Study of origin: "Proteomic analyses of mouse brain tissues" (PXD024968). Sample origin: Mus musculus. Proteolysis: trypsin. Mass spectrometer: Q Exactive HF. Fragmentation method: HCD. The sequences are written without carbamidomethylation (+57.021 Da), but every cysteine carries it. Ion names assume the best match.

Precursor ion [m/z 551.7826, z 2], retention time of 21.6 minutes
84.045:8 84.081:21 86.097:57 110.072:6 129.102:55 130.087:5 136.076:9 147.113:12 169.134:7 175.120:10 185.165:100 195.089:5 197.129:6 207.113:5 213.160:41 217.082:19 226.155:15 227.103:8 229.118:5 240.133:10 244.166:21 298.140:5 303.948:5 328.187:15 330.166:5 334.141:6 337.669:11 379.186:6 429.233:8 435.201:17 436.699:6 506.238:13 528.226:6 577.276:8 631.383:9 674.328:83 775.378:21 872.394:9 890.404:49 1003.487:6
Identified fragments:
84.045: Imm-Q-NH3
84.081: Imm-K-NH3
86.097: Imm-L/I
129.102: y1-H2O
130.087: y1-NH3
147.113: y1
185.165: a2
213.160: b2
217.082: int. DT
229.118: int. LD
240.133: int. PAA
328.187: b3
330.166: int. LDT
337.669: y6++
379.186: y7-H2O++
429.233: b4
435.201: y3
436.699: y8-H2O++
506.238: y4
528.226: int. PAACQ
577.276: y5
674.328: y6
775.378: y7
872.394: y8-H2O
890.404: y8
1003.487: y9
Proposed peptide: VLDTPAACQK
How sure: secure
Calculated mass: 1101.5488 Da
Error: +1.6 ppm
Backbone bonds with an ion: 8 of 9
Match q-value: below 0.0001
Protein match: Titin (Ttn, A2ASS6)
Taxon: Mus musculus